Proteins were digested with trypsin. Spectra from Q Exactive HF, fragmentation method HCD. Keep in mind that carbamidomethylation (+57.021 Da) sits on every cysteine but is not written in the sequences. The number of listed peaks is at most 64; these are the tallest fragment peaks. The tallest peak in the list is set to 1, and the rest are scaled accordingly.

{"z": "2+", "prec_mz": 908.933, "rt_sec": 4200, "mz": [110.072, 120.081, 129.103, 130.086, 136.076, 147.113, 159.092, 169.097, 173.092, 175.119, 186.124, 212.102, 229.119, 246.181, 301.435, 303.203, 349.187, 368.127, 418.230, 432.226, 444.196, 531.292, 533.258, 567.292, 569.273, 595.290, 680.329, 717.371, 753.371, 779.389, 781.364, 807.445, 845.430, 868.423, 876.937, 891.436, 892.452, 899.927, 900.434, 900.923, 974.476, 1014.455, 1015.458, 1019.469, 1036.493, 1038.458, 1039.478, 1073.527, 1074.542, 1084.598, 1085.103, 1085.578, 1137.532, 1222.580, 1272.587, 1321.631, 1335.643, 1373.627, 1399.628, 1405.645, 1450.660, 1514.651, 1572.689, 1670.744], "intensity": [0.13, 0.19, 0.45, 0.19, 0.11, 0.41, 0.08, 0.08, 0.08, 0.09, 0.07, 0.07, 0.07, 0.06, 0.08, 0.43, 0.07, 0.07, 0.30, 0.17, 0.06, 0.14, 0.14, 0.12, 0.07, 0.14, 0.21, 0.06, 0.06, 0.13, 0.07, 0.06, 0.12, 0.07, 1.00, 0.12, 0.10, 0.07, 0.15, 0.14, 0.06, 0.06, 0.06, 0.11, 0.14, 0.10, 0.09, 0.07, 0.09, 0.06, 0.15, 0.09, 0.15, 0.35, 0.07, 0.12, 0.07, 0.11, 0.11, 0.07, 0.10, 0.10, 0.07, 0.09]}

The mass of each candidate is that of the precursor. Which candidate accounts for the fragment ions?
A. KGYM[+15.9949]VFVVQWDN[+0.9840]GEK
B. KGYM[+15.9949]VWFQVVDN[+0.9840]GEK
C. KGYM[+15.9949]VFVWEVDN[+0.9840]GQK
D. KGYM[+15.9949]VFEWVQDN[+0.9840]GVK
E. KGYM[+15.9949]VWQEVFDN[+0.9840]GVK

Answer: E
Matched b and y ions: 7 for A, 9 for B, 7 for C, 13 for D and 20 for E.

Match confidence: almost certain, 99%
Annotated peaks: 147.113 = y1, 246.181 = y2, 303.203 = y3, 418.230 = y4, 533.258 = y5, 680.329 = y6, 779.389 = y7, 1036.493 = y9, 1222.580 = y10, 1321.631 = y11, 186.124 = b2, 349.187 = b3, 595.290 = b5, 781.364 = b6, 1038.458 = b8, 1137.532 = b9, 569.273 = b9^2+, 1399.628 = b11, 1514.651 = b12, 1670.744 = b14, 129.103 = y1-H2O, 130.086 = y1-NH3, 1019.469 = y9-NH3, 1450.660 = y12-H2O, 169.097 = b2-NH3, 432.226 = b4-CH4SO, 531.292 = b5-CH4SO, 717.371 = b6-CH4SO, 845.430 = b7-CH4SO, 974.476 = b8-CH4SO, 1335.643 = b11-CH4SO, 567.292 = a5, 753.371 = a6, 876.937 = precursor-CH4SO^2+, 899.927 = precursor-H2O^2+, 900.434 = precursor-NH3^2+, 229.119 = internal EV, 368.127 = internal GYM[+15.9949], 120.081 = immonium F, 136.076 = immonium Y, 159.092 = immonium W